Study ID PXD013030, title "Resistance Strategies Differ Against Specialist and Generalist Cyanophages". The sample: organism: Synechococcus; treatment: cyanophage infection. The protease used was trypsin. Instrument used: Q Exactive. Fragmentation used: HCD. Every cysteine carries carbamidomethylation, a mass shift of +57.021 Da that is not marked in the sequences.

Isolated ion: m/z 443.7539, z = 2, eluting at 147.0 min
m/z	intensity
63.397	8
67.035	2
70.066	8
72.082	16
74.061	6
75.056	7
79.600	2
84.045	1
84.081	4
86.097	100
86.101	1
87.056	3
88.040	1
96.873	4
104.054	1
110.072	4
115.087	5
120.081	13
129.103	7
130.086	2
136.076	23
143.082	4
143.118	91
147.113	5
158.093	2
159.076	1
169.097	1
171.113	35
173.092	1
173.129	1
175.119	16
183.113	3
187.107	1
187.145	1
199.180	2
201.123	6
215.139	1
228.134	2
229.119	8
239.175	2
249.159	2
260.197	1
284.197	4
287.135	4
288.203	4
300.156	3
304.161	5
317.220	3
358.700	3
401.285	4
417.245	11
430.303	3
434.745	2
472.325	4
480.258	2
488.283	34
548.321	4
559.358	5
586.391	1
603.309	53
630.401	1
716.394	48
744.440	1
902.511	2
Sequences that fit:
  GILDAIER 0.98
Modified residues: none
Formula: C38H67N11O13
Theoretical neutral mass: 885.4920 Da
Precursor mass error: +1.4 ppm
Matched intensity: 70%
Precursor neutral mass: 885.493 Da
Stretches of unproven order: G1-I2
Fragment assignments:
mz,ion
86.097,imm(L/I)
143.118,a2
603.309,y5
716.394,y6
171.113,b2
488.283,y4
175.119,y1
417.245,y3
229.119,internal-LD
201.123,internal-LD-CO
304.161,y2
287.135,y2-NH3
284.197,b3
358.700,y6(2+)
300.156,internal-LDA
434.745,parent-H2O(2+)
158.093,y1-NH3
88.040,imm(D)
84.045,imm(E-H2O)
Probably mixed in: AAATISANASAIIR, 3+, precursor 443.92. Ions: b2 143.082, y2 288.203, y3 401.285, y4 472.325, y5 559.358, y7 744.440, y9 902.511